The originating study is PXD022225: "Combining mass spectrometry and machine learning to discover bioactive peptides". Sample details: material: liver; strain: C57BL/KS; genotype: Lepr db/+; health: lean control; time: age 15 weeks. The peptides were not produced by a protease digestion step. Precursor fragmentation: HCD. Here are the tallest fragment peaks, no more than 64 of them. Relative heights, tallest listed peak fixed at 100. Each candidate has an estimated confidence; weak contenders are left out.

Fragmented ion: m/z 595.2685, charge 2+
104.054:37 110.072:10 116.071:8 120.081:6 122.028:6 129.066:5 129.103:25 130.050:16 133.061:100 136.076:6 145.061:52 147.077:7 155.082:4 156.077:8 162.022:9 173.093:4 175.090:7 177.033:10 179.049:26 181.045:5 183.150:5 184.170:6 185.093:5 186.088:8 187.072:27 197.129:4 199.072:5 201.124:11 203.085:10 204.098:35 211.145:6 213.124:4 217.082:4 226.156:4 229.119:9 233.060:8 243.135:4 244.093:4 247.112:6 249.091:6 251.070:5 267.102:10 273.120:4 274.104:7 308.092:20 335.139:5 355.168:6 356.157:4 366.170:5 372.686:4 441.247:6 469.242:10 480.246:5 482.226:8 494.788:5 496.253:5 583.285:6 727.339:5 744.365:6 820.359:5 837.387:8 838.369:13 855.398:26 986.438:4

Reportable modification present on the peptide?
No, none.

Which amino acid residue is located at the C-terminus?
N, asparagine.

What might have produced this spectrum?
SPNGLNSGQMAN
Conf.: 99%

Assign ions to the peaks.
104.05: imm. M, 133.06: y_1, 145.06: int. SG, 175.09: int. MA-CO, 185.09: b_2, 186.09: y_2-H2O, 187.07: y_2-NH3, 203.09: int. MA, 204.10: y_2, 273.12: int. SGQ, 335.14: y_3, 356.16: b_4, 441.25: a_5, 469.24: b_5, 496.25: int. PNGLN, 583.29: b_6, 727.34: b_8, 837.39: b_9-H2O, 838.37: b_9-NH3, 855.40: b_9, 986.44: b_10

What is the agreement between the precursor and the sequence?
Using the theoretical m/z of 595.2669, one obtains an error of +2.6 ppm.

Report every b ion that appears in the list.
b2, b4, b5, b6, b8, b9 and b10.